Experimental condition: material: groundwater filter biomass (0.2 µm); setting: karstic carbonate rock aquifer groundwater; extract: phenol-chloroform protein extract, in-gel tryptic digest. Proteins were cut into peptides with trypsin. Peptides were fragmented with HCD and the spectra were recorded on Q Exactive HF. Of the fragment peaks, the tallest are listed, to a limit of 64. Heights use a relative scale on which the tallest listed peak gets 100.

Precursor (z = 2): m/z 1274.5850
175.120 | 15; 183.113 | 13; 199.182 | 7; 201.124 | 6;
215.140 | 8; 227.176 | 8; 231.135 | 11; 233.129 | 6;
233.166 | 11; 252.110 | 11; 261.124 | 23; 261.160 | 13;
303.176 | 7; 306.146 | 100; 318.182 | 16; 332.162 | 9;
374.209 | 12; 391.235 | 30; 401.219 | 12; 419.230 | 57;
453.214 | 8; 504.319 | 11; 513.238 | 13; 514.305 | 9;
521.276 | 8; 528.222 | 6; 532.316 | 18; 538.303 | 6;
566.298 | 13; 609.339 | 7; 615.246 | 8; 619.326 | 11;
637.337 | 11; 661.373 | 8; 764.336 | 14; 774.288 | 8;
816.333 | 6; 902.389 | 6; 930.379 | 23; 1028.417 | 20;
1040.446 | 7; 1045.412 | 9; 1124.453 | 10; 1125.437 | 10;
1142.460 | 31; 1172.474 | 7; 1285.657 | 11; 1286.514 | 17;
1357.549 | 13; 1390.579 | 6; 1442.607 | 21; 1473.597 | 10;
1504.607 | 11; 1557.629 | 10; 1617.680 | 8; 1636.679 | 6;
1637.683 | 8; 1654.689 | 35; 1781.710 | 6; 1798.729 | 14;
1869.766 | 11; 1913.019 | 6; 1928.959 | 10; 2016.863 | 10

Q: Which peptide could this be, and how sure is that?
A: TGFIIFAGSPDGVMDEFHNPYAY
Estimated confidence: near certain, 99%

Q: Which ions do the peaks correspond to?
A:
199.182,II-CO internal
227.176,II internal
233.129,PY-CO internal
233.166,FI-CO internal
252.110,HN internal
261.124,PY internal
261.160,FI internal
306.146,b3
318.182,GFI internal
332.162,PYA internal
391.235,a4
401.219,b4-H2O
419.230,b4
504.319,a5
513.238,y4
514.305,b5-H2O
528.222,EFHN internal
532.316,b5
615.246,PDGVMD internal
661.373,b6-H2O
764.336,y6
1040.446,y8
1286.514,y10
1442.607,y12
1557.629,y13
1636.679,y14-H2O
1637.683,y14-NH3
1654.689,y14
1781.710,y16-NH3
1798.729,y16
1869.766,y17
2016.863,y18

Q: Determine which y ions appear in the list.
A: y4, y6, y8, y10, y12, y13, y14, y16, y17 and y18.